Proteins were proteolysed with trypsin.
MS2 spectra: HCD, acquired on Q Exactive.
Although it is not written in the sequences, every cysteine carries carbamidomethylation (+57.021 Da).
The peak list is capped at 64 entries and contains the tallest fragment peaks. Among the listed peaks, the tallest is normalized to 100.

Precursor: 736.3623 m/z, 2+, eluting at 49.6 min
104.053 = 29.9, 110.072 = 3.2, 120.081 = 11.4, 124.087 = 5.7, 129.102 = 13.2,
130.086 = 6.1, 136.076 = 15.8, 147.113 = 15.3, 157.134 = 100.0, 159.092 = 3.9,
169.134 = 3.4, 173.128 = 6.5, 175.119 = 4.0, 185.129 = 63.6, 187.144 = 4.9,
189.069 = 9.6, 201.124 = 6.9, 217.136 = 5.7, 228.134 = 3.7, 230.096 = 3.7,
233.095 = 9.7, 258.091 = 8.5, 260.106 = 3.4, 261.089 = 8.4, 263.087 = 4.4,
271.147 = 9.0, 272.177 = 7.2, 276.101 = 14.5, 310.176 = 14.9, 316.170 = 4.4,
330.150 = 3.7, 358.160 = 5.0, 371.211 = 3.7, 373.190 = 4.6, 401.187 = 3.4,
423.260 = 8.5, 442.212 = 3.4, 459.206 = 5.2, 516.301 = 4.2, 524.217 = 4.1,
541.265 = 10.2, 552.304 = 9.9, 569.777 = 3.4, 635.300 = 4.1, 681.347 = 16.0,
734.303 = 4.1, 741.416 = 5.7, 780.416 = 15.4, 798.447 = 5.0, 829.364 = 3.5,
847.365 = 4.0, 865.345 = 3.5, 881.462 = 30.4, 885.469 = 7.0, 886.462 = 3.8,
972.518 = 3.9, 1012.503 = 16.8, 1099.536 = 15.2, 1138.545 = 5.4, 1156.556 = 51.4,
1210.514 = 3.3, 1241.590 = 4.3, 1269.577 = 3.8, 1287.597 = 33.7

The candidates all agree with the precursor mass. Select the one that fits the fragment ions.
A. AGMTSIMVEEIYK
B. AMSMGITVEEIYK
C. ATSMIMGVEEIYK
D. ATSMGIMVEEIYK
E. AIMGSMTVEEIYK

Answer: E, AIMGSMTVEEIYK.

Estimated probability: 0.99
Matched peaks: 147.113 [y1], 310.176 [y2], 423.260 [y3], 552.304 [y4], 681.347 [y5], 780.416 [y6], 881.462 [y7], 1012.503 [y8], 1099.536 [y9], 1156.556 [y10], 1287.597 [y11], 185.129 [b2], 316.170 [b3], 373.190 [b4], 129.102 [y1-H2O], 130.086 [y1-NH3], 541.265 [y9-H2O 2+], 1138.545 [y10-H2O], 569.777 [y10-H2O 2+], 1269.577 [y11-H2O], 635.300 [y11-H2O 2+], 442.212 [b5-H2O], 157.134 [a2], 173.128 [int TV-CO], 189.069 [int MG], 201.124 [int TV], 233.095 [int MT], 258.091 [int MGS-H2O], 276.101 [int MGS], 358.160 [int VEE], 459.206 [int TVEE], 104.053 [Imm-M], 136.076 [Imm-Y]